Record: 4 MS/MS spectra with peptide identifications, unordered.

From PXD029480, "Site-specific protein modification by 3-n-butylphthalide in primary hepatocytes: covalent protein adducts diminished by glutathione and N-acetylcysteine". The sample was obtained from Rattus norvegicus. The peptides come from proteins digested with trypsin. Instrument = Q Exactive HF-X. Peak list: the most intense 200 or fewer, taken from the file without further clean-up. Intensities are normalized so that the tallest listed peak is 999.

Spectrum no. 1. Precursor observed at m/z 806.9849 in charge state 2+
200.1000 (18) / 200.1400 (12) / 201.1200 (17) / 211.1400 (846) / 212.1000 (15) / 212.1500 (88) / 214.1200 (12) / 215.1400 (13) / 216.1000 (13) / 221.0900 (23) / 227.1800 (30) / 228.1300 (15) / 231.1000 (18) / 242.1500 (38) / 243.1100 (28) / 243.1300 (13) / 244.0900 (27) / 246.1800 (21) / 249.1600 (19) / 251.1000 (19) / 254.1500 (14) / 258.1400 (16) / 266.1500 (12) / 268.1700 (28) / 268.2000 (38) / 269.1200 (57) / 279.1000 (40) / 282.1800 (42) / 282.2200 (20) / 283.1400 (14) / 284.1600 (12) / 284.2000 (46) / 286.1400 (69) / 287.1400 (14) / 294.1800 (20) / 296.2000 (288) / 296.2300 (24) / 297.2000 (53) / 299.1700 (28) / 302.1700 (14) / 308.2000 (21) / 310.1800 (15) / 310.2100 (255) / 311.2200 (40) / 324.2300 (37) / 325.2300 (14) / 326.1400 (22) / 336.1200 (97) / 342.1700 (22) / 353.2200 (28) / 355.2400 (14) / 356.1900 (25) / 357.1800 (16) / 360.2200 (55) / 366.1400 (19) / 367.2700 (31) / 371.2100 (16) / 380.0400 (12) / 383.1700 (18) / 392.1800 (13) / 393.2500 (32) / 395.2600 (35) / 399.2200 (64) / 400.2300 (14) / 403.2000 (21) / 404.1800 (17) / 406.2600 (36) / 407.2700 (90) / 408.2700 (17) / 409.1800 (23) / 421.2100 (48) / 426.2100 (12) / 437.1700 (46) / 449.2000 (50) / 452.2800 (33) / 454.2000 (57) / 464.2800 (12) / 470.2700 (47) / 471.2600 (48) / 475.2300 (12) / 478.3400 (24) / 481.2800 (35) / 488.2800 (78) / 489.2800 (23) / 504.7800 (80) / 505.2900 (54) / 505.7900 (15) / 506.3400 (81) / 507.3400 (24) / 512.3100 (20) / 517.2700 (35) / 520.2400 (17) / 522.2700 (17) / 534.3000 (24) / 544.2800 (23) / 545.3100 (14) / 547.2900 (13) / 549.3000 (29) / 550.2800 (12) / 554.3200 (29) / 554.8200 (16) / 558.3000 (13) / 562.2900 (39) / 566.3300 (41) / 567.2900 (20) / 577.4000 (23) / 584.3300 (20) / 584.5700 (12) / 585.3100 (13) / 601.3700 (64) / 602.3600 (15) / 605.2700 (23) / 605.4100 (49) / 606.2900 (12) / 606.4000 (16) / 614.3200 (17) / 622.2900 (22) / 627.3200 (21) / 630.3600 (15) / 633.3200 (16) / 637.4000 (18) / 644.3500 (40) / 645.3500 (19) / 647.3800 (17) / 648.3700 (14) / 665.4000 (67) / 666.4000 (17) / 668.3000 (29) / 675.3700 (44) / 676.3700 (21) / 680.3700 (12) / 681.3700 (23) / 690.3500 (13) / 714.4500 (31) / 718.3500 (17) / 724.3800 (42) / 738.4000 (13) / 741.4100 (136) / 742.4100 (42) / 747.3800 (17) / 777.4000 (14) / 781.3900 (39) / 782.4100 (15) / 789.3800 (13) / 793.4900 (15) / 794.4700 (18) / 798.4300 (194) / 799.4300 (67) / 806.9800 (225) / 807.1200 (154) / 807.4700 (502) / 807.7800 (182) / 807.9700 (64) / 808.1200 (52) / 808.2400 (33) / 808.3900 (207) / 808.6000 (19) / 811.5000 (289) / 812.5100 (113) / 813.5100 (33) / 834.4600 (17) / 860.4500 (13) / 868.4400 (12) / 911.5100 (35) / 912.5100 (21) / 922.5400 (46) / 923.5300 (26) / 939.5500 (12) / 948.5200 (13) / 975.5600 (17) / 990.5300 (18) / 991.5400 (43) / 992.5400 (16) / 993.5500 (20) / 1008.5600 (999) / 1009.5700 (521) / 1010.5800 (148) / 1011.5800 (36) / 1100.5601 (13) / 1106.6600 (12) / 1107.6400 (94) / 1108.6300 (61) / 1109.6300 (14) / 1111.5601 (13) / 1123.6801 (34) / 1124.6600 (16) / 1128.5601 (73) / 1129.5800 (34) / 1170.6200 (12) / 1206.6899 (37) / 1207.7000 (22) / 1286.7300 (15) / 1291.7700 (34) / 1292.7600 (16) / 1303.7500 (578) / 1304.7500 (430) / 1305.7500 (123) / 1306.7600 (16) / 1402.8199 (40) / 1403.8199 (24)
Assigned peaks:
ion	m/z
y5	547.2900
y6 +P	644.3500
y7 +P	741.4100
y8 +G	798.4300
y9 +I	911.5100
y10 +P	1008.5600
y10^2	504.7800
y11 +V	1107.6400
y11^2	554.3200
y12 +V	1206.6899
y13 +P	1303.7500
y14 +V	1402.8199
b2 +PI	211.1400
b3 +V	310.2100
b4 +P	407.2700
b5 +V	506.3400
b6 +V	605.4100
b14	1291.7700
y6-NH3	627.3200
y7-NH3	724.3800
y8-NH3	781.3900
y10-NH3	991.5400
y13-NH3	1286.7300
a3	282.2200
a5	478.3400
prec^2	806.9800
int(PPA)	266.1500
int(PVVP)	393.2500
int(PPPAGF)	567.2900
b4 iso1	408.2700
b5 iso1	507.3400
y11^2 iso1	554.8200
y6 iso1	645.3500
y7 iso1	742.4100
y8 iso1	799.4300
y9 iso1	912.5100
y10-NH3 iso1	992.5400
y10 iso1	1009.5700
y10 iso2	1010.5800
y10 iso3	1011.5800
y12 iso1	1207.7000
y13 iso1	1304.7500
y13 iso2	1305.7500
y13 iso3	1306.7600
y14 iso1	1403.8199
What it could be:
  PIVPVVPIGPPPAGFR (confident)
Modified residues: none
Cleavages seen: 11 of 15
Peptide ends: one end was not made by the enzyme

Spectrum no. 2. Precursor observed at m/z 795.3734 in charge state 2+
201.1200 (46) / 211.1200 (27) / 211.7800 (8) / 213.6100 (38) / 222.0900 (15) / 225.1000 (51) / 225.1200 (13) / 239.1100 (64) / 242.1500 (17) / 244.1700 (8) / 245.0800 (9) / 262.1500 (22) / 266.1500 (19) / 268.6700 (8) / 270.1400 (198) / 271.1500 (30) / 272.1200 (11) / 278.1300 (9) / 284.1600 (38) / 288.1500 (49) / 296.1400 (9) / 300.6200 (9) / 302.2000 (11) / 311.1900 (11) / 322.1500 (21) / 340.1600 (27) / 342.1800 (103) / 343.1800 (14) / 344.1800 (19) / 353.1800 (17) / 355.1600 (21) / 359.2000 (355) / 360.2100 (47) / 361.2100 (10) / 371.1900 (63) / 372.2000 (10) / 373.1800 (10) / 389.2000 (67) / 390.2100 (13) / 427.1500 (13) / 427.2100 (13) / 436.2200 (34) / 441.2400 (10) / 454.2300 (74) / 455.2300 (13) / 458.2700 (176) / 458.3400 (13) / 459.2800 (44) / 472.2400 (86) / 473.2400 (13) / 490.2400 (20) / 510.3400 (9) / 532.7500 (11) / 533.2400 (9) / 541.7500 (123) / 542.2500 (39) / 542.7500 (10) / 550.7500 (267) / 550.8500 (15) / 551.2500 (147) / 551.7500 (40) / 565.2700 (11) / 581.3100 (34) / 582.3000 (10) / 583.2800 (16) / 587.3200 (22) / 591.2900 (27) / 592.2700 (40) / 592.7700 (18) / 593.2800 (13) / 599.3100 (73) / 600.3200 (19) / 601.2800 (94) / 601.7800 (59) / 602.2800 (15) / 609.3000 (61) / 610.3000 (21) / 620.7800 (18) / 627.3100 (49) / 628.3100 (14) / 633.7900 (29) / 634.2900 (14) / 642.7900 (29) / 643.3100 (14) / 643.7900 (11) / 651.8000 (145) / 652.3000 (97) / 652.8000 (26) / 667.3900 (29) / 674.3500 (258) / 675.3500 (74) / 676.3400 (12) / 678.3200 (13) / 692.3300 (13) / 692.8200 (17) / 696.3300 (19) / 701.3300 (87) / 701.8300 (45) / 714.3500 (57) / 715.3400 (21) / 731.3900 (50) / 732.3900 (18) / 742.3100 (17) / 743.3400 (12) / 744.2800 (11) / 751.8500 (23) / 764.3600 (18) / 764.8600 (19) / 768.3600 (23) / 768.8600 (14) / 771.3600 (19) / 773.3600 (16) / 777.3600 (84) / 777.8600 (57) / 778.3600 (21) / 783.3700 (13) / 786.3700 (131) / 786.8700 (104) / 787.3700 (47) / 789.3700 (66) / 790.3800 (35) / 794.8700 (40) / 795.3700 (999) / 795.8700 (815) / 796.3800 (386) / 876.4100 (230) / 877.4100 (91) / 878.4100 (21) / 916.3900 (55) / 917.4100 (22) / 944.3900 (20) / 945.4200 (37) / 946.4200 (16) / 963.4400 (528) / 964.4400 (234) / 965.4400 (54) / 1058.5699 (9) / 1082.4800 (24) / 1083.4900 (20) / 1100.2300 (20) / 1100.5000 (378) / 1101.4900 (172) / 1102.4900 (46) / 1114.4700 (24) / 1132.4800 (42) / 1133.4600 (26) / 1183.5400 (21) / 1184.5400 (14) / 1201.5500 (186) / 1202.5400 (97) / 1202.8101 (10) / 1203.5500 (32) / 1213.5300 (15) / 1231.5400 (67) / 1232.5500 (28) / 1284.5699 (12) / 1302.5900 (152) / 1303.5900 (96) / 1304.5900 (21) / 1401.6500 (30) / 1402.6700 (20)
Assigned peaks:
ion	m/z
y2 +SR	262.1500
y3 +P	359.2000
y4 +V	458.2700
y5 +E	587.3200
y6 +S	674.3500
y7 +D	789.3700
y8 +S	876.4100
y9 +S	963.4400
y10 +H	1100.5000
y10^2	550.7500
y11 +T	1201.5500
y11^2	601.2800
y12 +T	1302.5900
y12^2	651.8000
y13 +V	1401.6500
y13^2	701.3300
y14^2 +T	751.8500
b3 +STV	288.1500
b4 +T	389.2000
b5 +T	490.2400
b6 +H	627.3100
b7 +S	714.3500
b9 +SD	916.3900
b11 +SE	1132.4800
b12 +V	1231.5400
y3-NH3	342.1800
y4-NH3	441.2400
y7-H2O	771.3600
y9-H2O	945.4200
y10-H2O	1082.4800
y10-H2O^2	541.7500
y11-H2O	1183.5400
y11-H2O^2	592.2700
y12-H2O	1284.5699
y12-H2O^2	642.7900
y13-H2O^2	692.3300
y13-NH3^2	692.8200
y14-NH3^2	743.3400
b3-H2O	270.1400
b4-H2O	371.1900
b5-H2O	472.2400
b6-H2O	609.3000
b7-H2O	696.3300
b8-H2O	783.3700
b11-H2O	1114.4700
b12-H2O	1213.5300
a4	361.2100
a6	599.3100
a12	1203.5500
prec-H2O^2	786.3700
prec^2	795.3700
int(HS)	225.1000
int(VPS-H2O)	266.1500
int(VPS)	284.1600
int(TTH-H2O)	322.1500
int(TTH)	340.1600
y3-NH3 iso1	343.1800
b5-H2O iso1	473.2400
y10-H2O^2 iso1	542.2500
y10-H2O^2 iso2	542.7500
y10^2 iso1	551.2500
y10^2 iso2	551.7500
y11-H2O^2 iso1	592.7700
y11^2 iso1	601.7800
y11^2 iso2	602.2800
b6-H2O iso1	610.3000
b6 iso1	628.3100
y12^2 iso1	652.3000
y12^2 iso2	652.8000
y6 iso1	675.3500
y13^2 iso1	701.8300
prec-H2O^2 iso1	786.8700
prec-H2O^2 iso2	787.3700
y7 iso1	790.3800
prec^2 iso1	795.8700
y8 iso1	877.4100
y8 iso2	878.4100
y9-H2O iso1	946.4200
y9 iso1	964.4400
y9 iso2	965.4400
y10-H2O iso1	1083.4900
y11-H2O iso1	1184.5400
b12 iso1	1232.5500
y12 iso1	1303.5900
y12 iso2	1304.5900
What it could be:
  STVTTHSSDSEVPSR (confident)
Modified residues: none
Cleavages seen: 13 of 14
Peptide ends: one end was not made by the enzyme

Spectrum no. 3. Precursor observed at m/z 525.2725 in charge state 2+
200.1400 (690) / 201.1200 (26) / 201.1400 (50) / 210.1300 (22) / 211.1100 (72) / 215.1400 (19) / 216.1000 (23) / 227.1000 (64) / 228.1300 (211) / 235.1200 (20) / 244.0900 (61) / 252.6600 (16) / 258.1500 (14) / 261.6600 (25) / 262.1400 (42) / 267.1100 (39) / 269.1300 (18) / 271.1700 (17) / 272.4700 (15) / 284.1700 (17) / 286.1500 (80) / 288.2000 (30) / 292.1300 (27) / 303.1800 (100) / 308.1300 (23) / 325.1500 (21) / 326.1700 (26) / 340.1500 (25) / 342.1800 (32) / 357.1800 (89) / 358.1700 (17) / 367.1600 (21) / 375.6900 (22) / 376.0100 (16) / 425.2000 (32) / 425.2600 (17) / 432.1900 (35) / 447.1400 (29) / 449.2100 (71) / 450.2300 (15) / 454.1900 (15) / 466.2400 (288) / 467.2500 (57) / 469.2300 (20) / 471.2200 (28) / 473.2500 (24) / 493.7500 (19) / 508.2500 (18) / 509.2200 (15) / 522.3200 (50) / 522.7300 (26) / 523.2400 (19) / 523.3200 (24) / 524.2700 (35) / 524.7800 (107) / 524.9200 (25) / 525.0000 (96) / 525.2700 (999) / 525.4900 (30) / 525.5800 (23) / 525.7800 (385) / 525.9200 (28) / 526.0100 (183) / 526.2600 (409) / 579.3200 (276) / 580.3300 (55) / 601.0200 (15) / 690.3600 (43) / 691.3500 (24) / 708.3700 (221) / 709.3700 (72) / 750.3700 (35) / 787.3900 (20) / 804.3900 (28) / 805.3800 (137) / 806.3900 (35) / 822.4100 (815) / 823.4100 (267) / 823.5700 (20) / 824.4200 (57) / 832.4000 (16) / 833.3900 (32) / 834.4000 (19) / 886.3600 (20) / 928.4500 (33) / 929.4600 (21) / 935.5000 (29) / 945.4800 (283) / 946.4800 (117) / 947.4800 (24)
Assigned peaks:
ion	m/z
y2 +QR	303.1800
y3 +Y	466.2400
y4 +L	579.3200
y5 +E	708.3700
y6 +N	822.4100
y7 +L	935.5000
b2 +NL	228.1300
b3 +N	342.1800
b4 +E	471.2200
y2-NH3	286.1500
y3-NH3	449.2100
y5-H2O	690.3600
y5-NH3	691.3500
y6-H2O	804.3900
y6-NH3	805.3800
b2-NH3	211.1100
b3-NH3	325.1500
b4-NH3	454.1900
a2	200.1400
prec^2	525.2700
int(YQ)	292.1300
int(LNE)	357.1800
y5 iso1	709.3700
y6-NH3 iso1	806.3900
y6 iso1	823.4100
y6 iso2	824.4200
What it could be:
  NLNELYQR (confident)
Modified residues: none
Cleavages seen: 6 of 7
Peptide ends: one end was not made by the enzyme

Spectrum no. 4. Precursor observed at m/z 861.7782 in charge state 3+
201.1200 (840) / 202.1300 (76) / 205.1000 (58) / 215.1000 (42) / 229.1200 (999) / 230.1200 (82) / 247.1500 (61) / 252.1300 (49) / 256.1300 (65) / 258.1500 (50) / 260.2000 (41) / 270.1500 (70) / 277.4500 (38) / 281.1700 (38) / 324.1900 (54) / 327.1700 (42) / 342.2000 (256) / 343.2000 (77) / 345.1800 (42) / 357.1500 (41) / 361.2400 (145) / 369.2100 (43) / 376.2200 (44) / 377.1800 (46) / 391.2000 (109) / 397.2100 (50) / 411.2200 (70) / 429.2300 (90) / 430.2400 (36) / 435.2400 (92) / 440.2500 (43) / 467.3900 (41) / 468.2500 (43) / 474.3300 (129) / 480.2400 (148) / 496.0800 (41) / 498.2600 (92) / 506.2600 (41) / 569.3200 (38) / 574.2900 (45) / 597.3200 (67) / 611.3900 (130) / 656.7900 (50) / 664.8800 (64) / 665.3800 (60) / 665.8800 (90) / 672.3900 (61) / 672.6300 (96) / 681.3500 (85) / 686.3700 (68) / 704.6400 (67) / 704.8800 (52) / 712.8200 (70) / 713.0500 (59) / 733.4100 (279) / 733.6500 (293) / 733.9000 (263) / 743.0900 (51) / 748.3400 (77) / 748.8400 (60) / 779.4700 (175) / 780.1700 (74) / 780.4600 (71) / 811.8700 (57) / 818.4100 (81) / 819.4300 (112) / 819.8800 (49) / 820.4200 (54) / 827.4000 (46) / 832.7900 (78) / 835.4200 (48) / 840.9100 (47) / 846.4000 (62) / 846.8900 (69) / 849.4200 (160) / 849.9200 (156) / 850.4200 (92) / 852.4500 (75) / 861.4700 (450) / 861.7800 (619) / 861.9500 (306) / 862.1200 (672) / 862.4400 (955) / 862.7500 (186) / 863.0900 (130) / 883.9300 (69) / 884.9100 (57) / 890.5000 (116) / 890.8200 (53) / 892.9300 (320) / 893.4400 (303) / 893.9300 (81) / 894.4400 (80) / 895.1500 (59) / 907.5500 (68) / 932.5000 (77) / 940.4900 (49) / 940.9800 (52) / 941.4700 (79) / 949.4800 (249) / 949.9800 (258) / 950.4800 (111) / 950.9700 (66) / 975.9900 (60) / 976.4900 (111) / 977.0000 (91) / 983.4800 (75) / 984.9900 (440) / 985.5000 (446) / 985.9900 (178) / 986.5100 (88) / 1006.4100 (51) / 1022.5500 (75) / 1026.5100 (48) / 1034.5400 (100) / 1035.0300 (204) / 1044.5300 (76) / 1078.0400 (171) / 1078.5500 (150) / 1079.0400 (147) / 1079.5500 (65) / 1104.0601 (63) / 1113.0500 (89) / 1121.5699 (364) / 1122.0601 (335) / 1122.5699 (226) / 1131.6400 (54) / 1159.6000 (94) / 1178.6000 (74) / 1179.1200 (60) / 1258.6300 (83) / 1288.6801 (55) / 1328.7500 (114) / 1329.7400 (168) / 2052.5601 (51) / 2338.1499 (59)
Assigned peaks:
ion	m/z
y2 +LK	260.2000
y3 +T	361.2400
y4 +L	474.3300
y5 +H	611.3900
y7 +PA	779.4700
y8 +Q	907.5500
y9 +D	1022.5500
y10 +H	1159.6000
y11 +E	1288.6801
y15^2	849.4200
y16^2 +S	892.9300
y17^2 +L	949.4800
y18^2 +A	984.9900
y19^2 +V	1034.5400
y20^2 +S	1078.0400
y21^2 +S	1121.5699
b2 +DL	229.1200
b3 +L	342.2000
b4 +S	429.2300
b7 +SVA	686.3700
y8-NH3	890.5000
y15-NH3^2	840.9100
y16-H2O^2	883.9300
y17-H2O^2	940.4900
y17-NH3^2	940.9800
y18-H2O^2	975.9900
y18-NH3^2	976.4900
y21-NH3^2	1113.0500
y22-NH3	2338.1499
b3-H2O	324.1900
b4-H2O	411.2200
b5-H2O	498.2600
b6-H2O	597.3200
a2	201.1200
prec^3	861.7800
b3 iso1	343.2000
y15^2 iso1	849.9200
y15^2 iso2	850.4200
prec^3 iso1	862.1200
y17^2 iso1	949.9800
y17^2 iso2	950.4800
y18-NH3^2 iso1	977.0000
y18^2 iso1	985.5000
y20^2 iso1	1078.5500
What it could be:
  DLLSSVALSGTNHEHDQPAHLTLK (confident)
Modified residues: none
Cleavages seen: 17 of 23
Peptide ends: one end was not made by the enzyme